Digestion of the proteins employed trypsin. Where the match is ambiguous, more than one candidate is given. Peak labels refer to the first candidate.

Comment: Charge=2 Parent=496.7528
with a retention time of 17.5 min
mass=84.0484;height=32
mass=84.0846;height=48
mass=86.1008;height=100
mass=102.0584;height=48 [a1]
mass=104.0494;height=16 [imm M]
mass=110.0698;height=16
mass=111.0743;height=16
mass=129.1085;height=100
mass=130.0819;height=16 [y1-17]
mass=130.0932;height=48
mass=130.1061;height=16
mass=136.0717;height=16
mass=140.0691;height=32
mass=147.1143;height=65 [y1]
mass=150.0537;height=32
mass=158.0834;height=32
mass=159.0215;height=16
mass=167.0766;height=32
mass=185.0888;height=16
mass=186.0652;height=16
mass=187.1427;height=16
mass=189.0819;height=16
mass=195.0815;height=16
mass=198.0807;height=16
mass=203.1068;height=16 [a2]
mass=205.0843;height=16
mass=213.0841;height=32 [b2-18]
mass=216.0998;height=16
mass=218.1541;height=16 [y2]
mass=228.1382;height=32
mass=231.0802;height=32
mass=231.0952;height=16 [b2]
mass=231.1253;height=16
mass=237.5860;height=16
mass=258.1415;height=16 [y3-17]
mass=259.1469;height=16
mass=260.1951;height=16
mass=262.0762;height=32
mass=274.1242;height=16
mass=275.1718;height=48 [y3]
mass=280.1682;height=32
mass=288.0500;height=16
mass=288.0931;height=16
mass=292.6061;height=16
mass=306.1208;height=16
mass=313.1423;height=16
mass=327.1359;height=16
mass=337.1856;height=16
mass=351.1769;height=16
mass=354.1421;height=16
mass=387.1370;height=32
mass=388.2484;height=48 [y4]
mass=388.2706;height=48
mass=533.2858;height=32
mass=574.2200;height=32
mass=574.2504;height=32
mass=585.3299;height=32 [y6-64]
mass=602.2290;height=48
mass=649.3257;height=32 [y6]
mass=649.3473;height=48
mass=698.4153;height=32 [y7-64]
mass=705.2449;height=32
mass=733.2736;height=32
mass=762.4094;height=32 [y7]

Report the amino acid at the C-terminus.
K (lysine).

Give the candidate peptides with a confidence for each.
1. ETINM(+15.99)IGAK (very high, 99%)

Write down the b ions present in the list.
b2.

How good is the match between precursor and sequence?
The theoretical value, m/z 496.7577, yields a relative error of -9.8 ppm.

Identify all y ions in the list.
y1, y2, y3, y4, y6 and y7.

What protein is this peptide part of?
D-3-phosphoglycerate dehydrogenase (C2R92_00755, A0A1V3B6D7, Helicobacter pylori), residues 209 to 217 (other genes whose proteins hold it: 27).